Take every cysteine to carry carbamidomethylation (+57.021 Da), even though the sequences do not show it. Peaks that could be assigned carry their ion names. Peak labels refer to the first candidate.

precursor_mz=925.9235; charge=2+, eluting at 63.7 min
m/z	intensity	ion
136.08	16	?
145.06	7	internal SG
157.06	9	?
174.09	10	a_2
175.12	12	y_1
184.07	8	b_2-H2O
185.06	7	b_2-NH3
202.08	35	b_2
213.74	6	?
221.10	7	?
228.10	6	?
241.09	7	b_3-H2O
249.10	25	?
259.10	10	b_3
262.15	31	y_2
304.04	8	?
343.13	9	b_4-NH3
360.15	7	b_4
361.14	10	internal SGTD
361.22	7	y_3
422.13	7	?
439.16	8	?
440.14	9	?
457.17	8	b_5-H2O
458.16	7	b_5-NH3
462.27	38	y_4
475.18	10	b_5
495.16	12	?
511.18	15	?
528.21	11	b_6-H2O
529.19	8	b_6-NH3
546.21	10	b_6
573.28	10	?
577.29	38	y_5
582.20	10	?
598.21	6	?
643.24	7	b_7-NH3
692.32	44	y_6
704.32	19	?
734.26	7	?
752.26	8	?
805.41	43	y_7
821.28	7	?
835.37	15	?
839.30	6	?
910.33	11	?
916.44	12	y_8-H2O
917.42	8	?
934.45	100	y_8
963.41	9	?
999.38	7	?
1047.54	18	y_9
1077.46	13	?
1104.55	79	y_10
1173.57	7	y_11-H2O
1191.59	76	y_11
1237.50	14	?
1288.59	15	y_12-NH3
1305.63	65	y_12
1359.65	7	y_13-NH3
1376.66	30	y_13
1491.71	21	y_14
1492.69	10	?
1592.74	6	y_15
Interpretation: NSGTDANSGIEIDDTVSR 0.99
Modified residues: none | Calculated mass: 1849.8290 Da | Mass error: +1.9 ppm | Share of listed intensity explained: 74% | Bond coverage: 16 of 17 | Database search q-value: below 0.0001 | From protein: histidine kinase (cheA, A0AAI8QHY6) | Position in protein: 106-123 | Observed mass: 1849.832 Da | Order not fixed by the main ion series: N1-S2

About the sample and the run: The sample is from Helicobacter cinaedi CCUG 18818 = ATCC BAA-847. Sample details: strain: ATCC BAA-847. The proteins underwent trypsin digestion. For these measurements the instrument was Q Exactive HF.